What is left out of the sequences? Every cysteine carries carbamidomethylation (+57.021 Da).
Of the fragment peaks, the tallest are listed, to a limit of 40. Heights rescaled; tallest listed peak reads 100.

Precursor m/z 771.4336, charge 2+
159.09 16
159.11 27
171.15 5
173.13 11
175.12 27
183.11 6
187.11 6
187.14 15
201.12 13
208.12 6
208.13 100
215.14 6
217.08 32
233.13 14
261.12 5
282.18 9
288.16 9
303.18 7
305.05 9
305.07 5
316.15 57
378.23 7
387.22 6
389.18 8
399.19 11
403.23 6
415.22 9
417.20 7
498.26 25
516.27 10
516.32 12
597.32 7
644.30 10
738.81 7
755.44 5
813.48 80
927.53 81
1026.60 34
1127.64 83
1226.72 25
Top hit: TDVVTVNPSIIIDR, very strong, 99%
Modifications: none
Monoisotopic mass: 1540.8461 Da
Intensity explained: 65%
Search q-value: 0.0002
Protein's organism: Mus musculus
Measured neutral mass: 1540.853 Da
Stretches of unproven order: T1-D2, P8-I10, I12-D13
Peaks accounted for:
159.09 16 unknown
159.11 27 unknown
171.15 5 unknown
173.13 11 VT-CO internal
175.12 27 y(1)
183.11 6 VT-H2O internal
187.11 6 unknown
187.14 15 unknown
201.12 13 VT internal
208.12 6 unknown
208.13 100 unknown
215.14 6 unknown
217.08 32 b(2)
233.13 14 unknown
261.12 5 unknown
282.18 9 unknown
288.16 9 a(3)
303.18 7 unknown
305.05 9 unknown
305.07 5 unknown
316.15 57 b(3)
378.23 7 unknown
387.22 6 a(4)
389.18 8 unknown
399.19 11 unknown
403.23 6 y(3)
415.22 9 b(4)
417.20 7 unknown
498.26 25 b(5)-H2O
516.27 10 b(5)
516.32 12 y(4)
597.32 7 b(6)-H2O
644.30 10 unknown
738.81 7 unknown
755.44 5 unknown
813.48 80 y(7)
927.53 81 y(8)
1026.60 34 y(9)
1127.64 83 y(10)
1226.72 25 y(11)

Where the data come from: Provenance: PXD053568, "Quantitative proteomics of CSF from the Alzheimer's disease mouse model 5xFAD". Sample: Mus musculus. Experimental condition: material: cerebrospinal fluid. Proteins were digested with trypsin. Instrument and fragmentation method: Q Exactive HF, HCD.